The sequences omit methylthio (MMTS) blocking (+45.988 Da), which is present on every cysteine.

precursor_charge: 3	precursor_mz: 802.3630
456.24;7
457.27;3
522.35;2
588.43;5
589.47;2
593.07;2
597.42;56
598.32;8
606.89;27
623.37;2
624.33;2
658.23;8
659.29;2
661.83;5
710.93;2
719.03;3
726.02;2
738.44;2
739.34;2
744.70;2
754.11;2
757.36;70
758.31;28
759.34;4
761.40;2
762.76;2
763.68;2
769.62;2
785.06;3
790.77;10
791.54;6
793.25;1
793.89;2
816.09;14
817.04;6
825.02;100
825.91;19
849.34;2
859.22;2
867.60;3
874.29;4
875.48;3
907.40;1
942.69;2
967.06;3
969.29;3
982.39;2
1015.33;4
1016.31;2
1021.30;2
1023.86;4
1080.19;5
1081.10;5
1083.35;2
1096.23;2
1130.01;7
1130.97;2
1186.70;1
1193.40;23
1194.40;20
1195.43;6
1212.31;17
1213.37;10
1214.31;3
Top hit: RENEEVPDNEPNDEDTYIVK (prob. 0.99)
PTMs: none
Chemical formula: C100H153N27O42
Calculated mass: 2404.0666 Da
Intensity explained: 73%
Bond coverage: 11 of 19
Protein match: RRM domain-containing protein (BEMITA_LOCUS3482, A0A9P0CDV2)
Residues the ladder does not order: R1-E5, P7-D8, P11-N12, D13-E14, I18-V19
Fragment ions: y4 = 522.35; y10++ = 597.42; b10++ = 606.89; y5 = 623.37; b5 = 658.23; b5 13C = 659.29; y11++ = 661.83; y6 = 738.44; b6 = 757.36; b6 13C = 758.31; y14-H2O++ or y14-NH3++ = 816.09; y14++ = 825.02; y15++ = 874.29; b8 = 969.29; y8 = 982.39; b17++ = 1023.86; b9 = 1083.35; b19++ = 1130.01; y10 = 1193.40; y10 13C = 1194.40; b10 = 1212.31; b10 13C = 1213.37

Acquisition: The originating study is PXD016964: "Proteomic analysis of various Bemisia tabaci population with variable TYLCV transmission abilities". The sample was taken from Bemisia tabaci. Conditions of this sample: material: whole adult insects; medium: cotton seedlings. Enzymatic digestion was performed using trypsin. MS/MS acquired on LTQ Orbitrap Velos. Expect fragment mass errors of up to 0.5 m/z.